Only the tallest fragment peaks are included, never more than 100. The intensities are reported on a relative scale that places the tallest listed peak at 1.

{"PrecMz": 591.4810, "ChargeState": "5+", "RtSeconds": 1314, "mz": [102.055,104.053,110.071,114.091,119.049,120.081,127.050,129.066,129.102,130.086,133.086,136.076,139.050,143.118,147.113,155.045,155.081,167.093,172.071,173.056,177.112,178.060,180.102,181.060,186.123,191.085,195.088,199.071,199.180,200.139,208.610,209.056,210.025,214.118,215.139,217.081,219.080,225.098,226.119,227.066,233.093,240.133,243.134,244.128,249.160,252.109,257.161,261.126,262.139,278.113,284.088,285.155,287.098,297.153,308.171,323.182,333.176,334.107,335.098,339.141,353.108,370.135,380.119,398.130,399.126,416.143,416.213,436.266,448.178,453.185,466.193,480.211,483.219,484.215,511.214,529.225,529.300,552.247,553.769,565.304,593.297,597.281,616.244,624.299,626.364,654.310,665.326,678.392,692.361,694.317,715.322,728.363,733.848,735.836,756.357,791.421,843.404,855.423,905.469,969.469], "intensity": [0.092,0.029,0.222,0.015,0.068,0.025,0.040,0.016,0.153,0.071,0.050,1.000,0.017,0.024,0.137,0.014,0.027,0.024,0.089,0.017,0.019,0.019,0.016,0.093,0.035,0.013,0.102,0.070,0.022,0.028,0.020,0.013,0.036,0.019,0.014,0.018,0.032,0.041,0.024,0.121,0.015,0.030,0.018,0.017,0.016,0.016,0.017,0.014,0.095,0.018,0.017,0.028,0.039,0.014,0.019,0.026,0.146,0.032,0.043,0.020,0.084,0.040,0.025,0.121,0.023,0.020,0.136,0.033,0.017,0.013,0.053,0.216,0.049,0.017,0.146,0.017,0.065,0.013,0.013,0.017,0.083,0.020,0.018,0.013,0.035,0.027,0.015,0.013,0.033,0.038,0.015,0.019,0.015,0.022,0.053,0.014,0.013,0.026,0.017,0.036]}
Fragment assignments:
y1: 147.113
y2: 262.139
y3: 333.176
y3(2+): 167.093
y4: 480.211
y5: 593.297
y5(2+): 297.153
y6: 756.357
y7: 855.423
y8: 969.469
y9(2+): 553.769
y10(2+): 597.281
y11(2+): 654.310
y12(2+): 735.836
b4: 416.143
b5: 529.225
y1-H2O: 129.102
y1-NH3: 130.086
y2-H2O: 244.128
y4-CH4SO: 416.213
y5-CH4SO: 529.300
y6-CH4SO: 692.361
y8-CH4SO: 905.469
b2-H2O: 227.066
b3-H2O: 284.088
b4-H2O: 398.130
b5-H2O: 511.214
b6-H2O: 624.299
b13-NH3(2+): 733.848
a1: 102.055
a2: 217.081
int GN: 172.071
int DG: 173.056
int NV-CO: 186.123
int M(ox)A-CO: 191.085
int GH: 195.088
int NV: 214.118
int LE-CO: 215.139
int M(ox)A: 219.080
int SH: 225.098
int LE: 243.134
int HN: 252.109
int IM(ox): 261.126
int YN: 278.113
int GNI: 285.155
int DGN: 287.098
int LGH: 308.171
int GHK: 323.182
int M(ox)AD: 334.107
int NSH: 339.141
int LGHK: 436.266
int NSHN: 453.185
imm. M: 104.053
imm. H: 110.071
imm. Y: 136.076
Best candidate: EDGNILGHKLEYNYNSHNVYIM(ox)ADK (confidence 99%)
Elemental formula: C129H193N35O43S
Bond coverage: 14 of 24
From protein: Green fluorescent protein (GFP, P42212)
Precursor neutral mass: 2952.369 Da

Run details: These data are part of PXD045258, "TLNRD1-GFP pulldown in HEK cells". The sample under study is from Homo sapiens. Recorded for this sample: strain: HEK293T; material: cell lysate; genotype: transient expression of GFP; treatment: GFP bait (control); medium: DMEM with 10% fetal bovine serum; extract: GFP-Trap pulldown. The digestion used trypsin. Recorded with HCD fragmentation (instrument: Orbitrap Fusion Lumos).